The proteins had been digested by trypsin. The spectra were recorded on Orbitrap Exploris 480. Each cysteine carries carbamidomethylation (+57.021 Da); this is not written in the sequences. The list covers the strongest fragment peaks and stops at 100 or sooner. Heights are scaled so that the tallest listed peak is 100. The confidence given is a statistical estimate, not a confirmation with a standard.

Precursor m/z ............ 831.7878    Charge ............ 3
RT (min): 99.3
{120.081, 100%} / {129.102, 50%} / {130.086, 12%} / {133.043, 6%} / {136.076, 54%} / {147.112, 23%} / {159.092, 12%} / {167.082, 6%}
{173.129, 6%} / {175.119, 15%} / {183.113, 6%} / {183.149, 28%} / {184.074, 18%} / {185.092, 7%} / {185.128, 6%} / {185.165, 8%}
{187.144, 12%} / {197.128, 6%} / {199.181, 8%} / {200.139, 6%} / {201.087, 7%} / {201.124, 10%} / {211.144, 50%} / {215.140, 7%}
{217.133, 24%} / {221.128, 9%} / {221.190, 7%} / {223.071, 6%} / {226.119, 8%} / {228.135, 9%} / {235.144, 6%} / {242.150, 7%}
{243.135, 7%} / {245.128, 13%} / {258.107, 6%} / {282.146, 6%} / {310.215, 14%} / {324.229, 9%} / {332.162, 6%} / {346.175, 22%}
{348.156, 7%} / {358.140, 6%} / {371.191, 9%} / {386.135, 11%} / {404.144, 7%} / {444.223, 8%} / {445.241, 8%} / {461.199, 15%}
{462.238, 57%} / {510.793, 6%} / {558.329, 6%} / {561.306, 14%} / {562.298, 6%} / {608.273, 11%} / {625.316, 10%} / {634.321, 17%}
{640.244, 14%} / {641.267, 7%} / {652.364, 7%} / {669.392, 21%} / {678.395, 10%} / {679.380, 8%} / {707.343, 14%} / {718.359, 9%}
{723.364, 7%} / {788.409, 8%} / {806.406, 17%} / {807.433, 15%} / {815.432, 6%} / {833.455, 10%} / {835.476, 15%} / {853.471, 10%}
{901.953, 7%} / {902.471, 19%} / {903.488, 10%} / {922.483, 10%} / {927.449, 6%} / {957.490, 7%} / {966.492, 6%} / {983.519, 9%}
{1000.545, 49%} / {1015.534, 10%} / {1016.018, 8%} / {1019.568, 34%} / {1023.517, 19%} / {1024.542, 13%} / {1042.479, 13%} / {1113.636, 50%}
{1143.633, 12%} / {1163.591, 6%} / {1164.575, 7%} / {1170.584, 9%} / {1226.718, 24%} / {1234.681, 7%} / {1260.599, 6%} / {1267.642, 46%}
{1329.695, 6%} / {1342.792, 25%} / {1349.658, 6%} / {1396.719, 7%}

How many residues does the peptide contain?
The peptide has 22 residues.

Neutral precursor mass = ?
2492.342 Da, the result of (m/z minus 1.00728) times 3.

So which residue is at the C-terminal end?
Lysine, symbol K.

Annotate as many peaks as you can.
* 147.112 = y1
* 462.238 = y4
* 561.306 = y5
* 1023.517 = y9
* 1170.584 = y10
* 1267.642 = y11
* 634.321 = y11++
* 200.139 = b2
* 669.392 = b6
* 853.471 = b8
* 1000.545 = b9
* 1113.636 = b10
* 1226.718 = b11
* 129.102 = y1-H2O
* 130.086 = y1-NH3
* 348.156 = y3-NH3
* 444.223 = y4-H2O
* 625.316 = y11-H2O++
* 183.113 = b2-NH3
* 652.364 = b6-NH3
* 983.519 = b9-NH3
* 324.229 = int IIP
* 332.162 = int PSF
* 346.175 = int PFT
* 445.241 = int LPSF
* 461.199 = int PFTD
* 558.329 = int PSFII
* 608.273 = int PFTDF
* 707.343 = int PFTDFV
* 120.081 = Imm-F

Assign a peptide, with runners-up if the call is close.
1. KAELNLPSFIIPFTDFVVPSMK [very high]